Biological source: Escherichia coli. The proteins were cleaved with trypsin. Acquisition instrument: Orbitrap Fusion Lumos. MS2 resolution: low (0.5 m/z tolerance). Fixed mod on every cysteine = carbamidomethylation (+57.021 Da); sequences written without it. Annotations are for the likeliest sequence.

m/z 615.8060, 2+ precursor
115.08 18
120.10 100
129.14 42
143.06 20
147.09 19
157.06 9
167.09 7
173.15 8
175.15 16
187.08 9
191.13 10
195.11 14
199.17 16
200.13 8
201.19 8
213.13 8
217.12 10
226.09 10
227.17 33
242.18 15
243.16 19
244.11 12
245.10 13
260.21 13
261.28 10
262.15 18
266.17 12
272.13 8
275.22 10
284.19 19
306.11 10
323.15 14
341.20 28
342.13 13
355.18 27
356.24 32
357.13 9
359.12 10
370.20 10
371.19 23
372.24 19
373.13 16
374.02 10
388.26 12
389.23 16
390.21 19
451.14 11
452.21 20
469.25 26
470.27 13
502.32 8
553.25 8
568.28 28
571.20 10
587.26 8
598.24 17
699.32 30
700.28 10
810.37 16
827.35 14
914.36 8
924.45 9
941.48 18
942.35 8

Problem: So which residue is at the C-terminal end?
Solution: K, that is, lysine.

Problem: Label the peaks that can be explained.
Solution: 147.09 = y1 | 284.19 = y2 | 341.20 = y3 | 469.25 = y4 | 568.28 = y5 | 699.32 = y6 | 827.35 = y7 | 941.48 = y8 | 143.06 = b2 | 129.14 = y1-H2O | 266.17 = y2-H2O | 323.15 = y3-H2O | 452.21 = y4-NH3 | 810.37 = y7-NH3 | 924.45 = y8-NH3 | 272.13 = b3-H2O | 115.08 = a2 | 262.15 = a3 | 120.10 = immonium F | 700.28 = y6 13C | 942.35 = y8 13C

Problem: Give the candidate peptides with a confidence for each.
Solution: {"AAFNQMVQGHK": "99%"}

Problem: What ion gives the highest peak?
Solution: The peak at m/z 120.10 belongs to immonium F, i.e. the immonium ion of phenylalanine.